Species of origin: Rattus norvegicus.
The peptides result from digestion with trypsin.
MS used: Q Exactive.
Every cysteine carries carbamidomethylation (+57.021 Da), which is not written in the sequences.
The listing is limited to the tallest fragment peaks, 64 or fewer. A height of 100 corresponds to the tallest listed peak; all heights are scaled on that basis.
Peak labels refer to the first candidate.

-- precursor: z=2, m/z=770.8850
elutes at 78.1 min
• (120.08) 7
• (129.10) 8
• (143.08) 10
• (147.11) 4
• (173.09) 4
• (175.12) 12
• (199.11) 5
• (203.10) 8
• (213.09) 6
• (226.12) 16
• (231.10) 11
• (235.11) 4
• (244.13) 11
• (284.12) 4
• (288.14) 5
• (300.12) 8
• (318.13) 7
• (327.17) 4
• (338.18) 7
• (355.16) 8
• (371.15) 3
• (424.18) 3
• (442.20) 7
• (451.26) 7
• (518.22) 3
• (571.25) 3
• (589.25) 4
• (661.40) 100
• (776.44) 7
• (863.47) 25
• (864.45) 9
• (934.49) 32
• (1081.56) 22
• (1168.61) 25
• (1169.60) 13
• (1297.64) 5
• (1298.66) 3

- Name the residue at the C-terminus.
  Arginine, symbol R.

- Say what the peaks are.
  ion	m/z
F immonium	120.08
b_2	143.08
int(AT)	173.09
y_1	175.12
int(TE-CO)	203.10
int(DP)	213.09
b_3-H2O	226.12
int(TE)	231.10
int(SF)	235.11
b_3	244.13
int(SDP)	300.12
int(TES)	318.13
y_2	338.18
b_4-H2O	355.16
int(ASDP)	371.15
b_5-H2O	442.20
y_3	451.26
b_6-H2O	589.25
y_5	661.40
y_6	776.44
y_7	863.47
y_8	934.49
y_9	1081.56
y_10	1168.61
y_11	1297.64

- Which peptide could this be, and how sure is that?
  AATESFASDPILYR
ID confidence: 99%

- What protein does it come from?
  Pyruvate kinase PKM (Pkm, P11980), residues 93 to 106; number of other genes with the same peptide: 4.

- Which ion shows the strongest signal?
  That peak, m/z 661.40, is y_5: the last 5 residues (PILYR), charge 1+.

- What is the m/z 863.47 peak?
  mz=863.47; ion=y_7; description=the last 7 residues (SDPILYR), charge 1+

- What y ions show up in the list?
  y1, y2, y3, y5, y6, y7, y8, y9, y10 and y11.